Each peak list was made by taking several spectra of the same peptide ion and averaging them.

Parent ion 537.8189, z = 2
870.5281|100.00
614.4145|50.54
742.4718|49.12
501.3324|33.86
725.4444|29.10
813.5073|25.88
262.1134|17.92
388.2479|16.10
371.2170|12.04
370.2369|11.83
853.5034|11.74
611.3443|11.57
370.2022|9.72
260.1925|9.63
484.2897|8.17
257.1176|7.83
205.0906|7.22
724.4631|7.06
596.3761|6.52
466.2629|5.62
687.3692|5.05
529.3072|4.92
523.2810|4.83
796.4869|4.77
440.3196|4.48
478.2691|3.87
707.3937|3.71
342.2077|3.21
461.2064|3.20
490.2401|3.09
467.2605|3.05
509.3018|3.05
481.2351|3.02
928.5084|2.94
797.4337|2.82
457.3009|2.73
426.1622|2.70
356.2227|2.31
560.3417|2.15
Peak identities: {"260.19": "y2 +LK", "388.25": "y3 +Q", "501.33": "y4 +L", "614.41": "y5 +L", "742.47": "y6 +Q", "813.51": "y7 +A", "870.53": "y8 +G", "509.30": "y9++ +F", "205.09": "b2 +GF", "262.11": "b3 +G", "461.21": "b5 +AQ", "687.37": "b7 +LL", "928.51": "b9 +QL", "370.24": "y3-H2O", "371.22": "y3-NH3", "725.44": "y6-NH3", "796.49": "y7-NH3", "853.50": "y8-NH3", "257.12": "int. GAQ", "370.20": "int. GAQL"}
Assignment: GFGAQLLQLK
How sure: 99%
Formula: C50H83N13O13
Monoisotopic mass: 1073.6233 Da
Explained intensity: 83%
Backbone bonds with an ion: 9 of 9
Residues the ladder does not order: none

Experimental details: The biological source of the sample is Zea mays. Ions fragmented via CID.